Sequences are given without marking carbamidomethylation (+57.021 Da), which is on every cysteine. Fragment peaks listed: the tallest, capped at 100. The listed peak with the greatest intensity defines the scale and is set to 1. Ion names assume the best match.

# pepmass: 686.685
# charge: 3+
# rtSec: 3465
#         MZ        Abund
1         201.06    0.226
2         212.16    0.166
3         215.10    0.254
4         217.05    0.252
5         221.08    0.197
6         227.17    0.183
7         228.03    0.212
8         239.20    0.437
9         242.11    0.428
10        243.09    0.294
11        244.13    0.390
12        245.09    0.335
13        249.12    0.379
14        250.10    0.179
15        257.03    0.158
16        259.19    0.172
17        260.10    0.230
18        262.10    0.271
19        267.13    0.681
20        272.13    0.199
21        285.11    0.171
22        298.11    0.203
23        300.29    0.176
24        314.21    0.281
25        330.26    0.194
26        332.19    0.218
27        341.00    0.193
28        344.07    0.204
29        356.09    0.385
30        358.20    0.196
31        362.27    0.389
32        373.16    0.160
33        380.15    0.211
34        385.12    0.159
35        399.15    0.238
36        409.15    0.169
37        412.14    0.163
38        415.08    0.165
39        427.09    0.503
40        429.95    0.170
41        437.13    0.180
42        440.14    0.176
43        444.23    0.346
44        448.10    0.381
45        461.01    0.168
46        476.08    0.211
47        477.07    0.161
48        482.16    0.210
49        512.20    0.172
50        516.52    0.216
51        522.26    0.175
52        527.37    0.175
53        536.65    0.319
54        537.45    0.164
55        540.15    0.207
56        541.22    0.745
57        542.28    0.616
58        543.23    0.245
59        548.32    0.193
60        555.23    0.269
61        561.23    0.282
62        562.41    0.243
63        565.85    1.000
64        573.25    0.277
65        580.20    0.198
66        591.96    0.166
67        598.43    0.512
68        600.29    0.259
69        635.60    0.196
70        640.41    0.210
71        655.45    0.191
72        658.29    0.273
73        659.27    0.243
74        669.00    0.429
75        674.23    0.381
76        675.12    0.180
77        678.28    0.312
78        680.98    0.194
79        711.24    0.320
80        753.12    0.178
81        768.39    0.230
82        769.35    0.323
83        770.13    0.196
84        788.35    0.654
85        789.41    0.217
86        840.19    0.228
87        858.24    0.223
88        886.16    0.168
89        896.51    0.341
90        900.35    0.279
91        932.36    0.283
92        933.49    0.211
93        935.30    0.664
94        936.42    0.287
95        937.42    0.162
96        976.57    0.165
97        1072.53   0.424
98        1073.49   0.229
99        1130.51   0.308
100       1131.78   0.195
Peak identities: {"262.10": "y2 +SR", "448.10": "y3 +W", "561.23": "y4 +L", "788.35": "y6 +NL", "935.30": "y7 +F", "1072.53": "y8 +H", "536.65": "y8++", "896.51": "y14++", "267.13": "b2 +HE", "380.15": "b3 +I", "711.24": "b6 +SMI", "356.09": "b6++", "858.24": "b7 +F", "580.20": "b5-H2O", "239.20": "a2", "674.23": "y5 or y10++", "789.41": "y6 isotope", "936.42": "y7 isotope", "1073.49": "y8 isotope"}
Best candidate: HEISMIFQHFNLLWSR
Confidence in the match: 0.99
Also possible: none
Mods: none; Calculated mass: 2057.0305 Da; Share of listed intensity explained: 25%; Bonds covered: 10 of 15; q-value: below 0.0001; Source protein: Methionine import ATP-binding protein MetN (metN, O32169); Position in protein: 82-97; Protein's organism: Bacillus subtilis; Precursor neutral mass: 2057.033 Da; Stretches of unproven order: H1-E2, S4-I6, N11-L12, S15-R16

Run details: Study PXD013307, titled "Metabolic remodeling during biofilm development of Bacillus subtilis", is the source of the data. Species of origin: Bacillus subtilis subsp. subtilis NCIB 3610 = ATCC 6051 = DSM 10. Recorded for this sample: strain: NCIB 3610; material: pellicle biofilm cells; time: 32 h. enzyme=trypsin. How were the ions fragmented? By HCD. Fragment m/z values are accurate only to about 0.5.